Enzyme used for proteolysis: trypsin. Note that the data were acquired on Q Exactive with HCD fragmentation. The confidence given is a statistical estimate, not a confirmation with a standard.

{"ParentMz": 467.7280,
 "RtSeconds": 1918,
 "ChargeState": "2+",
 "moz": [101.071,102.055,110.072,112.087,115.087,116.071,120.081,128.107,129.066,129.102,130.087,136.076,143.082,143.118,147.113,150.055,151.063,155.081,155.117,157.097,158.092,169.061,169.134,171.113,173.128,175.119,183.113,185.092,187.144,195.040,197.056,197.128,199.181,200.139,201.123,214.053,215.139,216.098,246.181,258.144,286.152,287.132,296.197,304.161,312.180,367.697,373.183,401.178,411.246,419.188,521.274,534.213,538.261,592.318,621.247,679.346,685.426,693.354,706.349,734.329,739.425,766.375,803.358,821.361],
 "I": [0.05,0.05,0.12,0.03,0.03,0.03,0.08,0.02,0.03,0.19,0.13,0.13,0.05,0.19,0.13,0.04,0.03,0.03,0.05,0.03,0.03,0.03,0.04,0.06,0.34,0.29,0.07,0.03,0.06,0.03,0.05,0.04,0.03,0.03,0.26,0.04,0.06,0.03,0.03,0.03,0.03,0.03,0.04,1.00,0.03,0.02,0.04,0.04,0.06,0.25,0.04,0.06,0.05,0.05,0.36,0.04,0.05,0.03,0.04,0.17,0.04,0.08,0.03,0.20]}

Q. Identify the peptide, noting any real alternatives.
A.
  LSISDN[Deamidated]ER (confidence 0.99)

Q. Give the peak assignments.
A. 175.119 y1+ +R; 304.161 y2+ +E; 419.188 y3+ +N[Deamidated]; 534.213 y4+ +D; 621.247 y5+ +S; 734.329 y6+ +I; 821.361 y7+ +S; 201.123 b2+ +LS; 158.092 y1-NH3+; 286.152 y2-H2O+; 287.132 y2-NH3+; 401.178 y3-H2O+; 803.358 y7-H2O+; 183.113 b2-H2O+; 296.197 b3-H2O+; 173.128 a2+; 102.055 immonium E; 112.087 immonium R-NH3

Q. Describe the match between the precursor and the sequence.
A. The computed m/z is 467.7274; the error is therefore +1.2 ppm.

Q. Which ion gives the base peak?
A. The signal at m/z 304.161 corresponds to y2+, namely the last 2 residues (ER), charge 1+.